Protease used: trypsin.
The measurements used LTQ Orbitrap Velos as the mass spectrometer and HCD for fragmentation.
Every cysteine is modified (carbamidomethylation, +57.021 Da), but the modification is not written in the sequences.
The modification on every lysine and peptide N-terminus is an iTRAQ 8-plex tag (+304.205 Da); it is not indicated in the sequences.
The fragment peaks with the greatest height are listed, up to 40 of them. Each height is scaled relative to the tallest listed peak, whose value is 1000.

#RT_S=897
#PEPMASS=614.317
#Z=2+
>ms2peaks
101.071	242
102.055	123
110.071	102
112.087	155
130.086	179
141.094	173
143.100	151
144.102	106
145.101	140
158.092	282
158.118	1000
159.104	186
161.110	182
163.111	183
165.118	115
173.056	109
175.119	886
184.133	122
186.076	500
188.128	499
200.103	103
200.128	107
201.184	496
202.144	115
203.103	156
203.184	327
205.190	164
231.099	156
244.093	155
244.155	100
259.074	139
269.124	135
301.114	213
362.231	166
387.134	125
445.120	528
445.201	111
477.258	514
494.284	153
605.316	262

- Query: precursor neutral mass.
  M = (m/z − 1.00728) × 2 = 1226.619 Da.

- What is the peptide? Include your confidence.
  {"GDQAFTER": "almost certain, 99%"}

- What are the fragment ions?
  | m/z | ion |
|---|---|
| 175.119 | y1 |
| 362.231 | b1 |
| 477.258 | b2 |
| 605.316 | b3 |
| 158.092 | y1-NH3 |
| 101.071 | imm(Q) |
| 102.055 | imm(E) |
| 112.087 | imm(R-NH3) |

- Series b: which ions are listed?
  b1, b2 and b3.

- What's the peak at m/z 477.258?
  For m/z 477.258, the assignment is b2: the first 2 residues (GD), charge 1+.

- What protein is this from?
  MAP kinase-activated protein kinase 3 (Mapkapk3, Q66H84, Rattus norvegicus), residues 136 to 143; it is shared, with other genes numbering 1.

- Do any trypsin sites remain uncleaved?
  No, none.